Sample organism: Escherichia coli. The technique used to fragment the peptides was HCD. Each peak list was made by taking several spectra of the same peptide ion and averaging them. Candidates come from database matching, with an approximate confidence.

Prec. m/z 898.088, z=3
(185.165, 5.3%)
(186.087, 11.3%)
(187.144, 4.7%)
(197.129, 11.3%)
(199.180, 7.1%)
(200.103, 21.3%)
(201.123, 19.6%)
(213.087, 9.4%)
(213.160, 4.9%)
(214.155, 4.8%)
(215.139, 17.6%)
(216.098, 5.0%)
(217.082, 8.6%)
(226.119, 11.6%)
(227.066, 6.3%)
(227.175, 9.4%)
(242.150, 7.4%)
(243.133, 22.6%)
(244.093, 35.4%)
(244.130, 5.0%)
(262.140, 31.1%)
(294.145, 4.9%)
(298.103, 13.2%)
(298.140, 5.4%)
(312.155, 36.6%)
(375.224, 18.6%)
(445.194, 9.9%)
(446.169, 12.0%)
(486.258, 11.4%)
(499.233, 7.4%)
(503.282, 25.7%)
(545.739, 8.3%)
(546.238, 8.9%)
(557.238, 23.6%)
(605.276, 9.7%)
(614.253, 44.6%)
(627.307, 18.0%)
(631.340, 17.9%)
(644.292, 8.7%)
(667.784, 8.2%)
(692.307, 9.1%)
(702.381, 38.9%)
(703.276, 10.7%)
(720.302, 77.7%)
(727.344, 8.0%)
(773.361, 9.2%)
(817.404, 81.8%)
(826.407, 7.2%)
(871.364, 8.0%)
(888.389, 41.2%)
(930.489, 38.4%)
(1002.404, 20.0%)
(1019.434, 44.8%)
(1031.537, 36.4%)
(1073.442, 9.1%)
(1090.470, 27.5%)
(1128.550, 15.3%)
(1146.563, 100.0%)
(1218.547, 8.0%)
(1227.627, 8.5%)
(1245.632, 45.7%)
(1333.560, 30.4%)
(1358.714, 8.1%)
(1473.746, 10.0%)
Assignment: DPVMNYPAMAQ(+0.98)DLVDTLDAQQIDK - firm, 98%
Monoisotopic mass: 2691.2408 Da | Bond coverage: 19 of 23 | Protein's organism: Escherichia coli
Assignments: y2 (262.140); y3 (375.224); y4 (503.282); y5 (631.340); y6 (702.381); y7 (817.404); y8 (930.489); y9 (1031.537); y10 (1146.563); y11 (1245.632); y12 (1358.714); y13 (1473.746); b2 (213.087); b3 (312.155); b5 (557.238); b6 (720.302); b8 (888.389); b9 (1019.434); b10 (1090.470); y2-H2O (244.130); y4-NH3 (486.258); y10-H2O (1128.550); y11-H2O (1227.627); b3-H2O (294.145); b6-NH3 (703.276); b8-NH3 (871.364); b9-NH3 (1002.404); b10-NH3 (1073.442); a6 (692.307); LV-CO internal (185.165); TL-CO internal (187.144); PV internal (197.129); AQ internal (200.103); LV internal (213.160); QI-CO internal (214.155); TL internal (215.139); DT internal (217.082); QI internal (242.150); DTLD internal (445.194); PVMNY internal (605.276)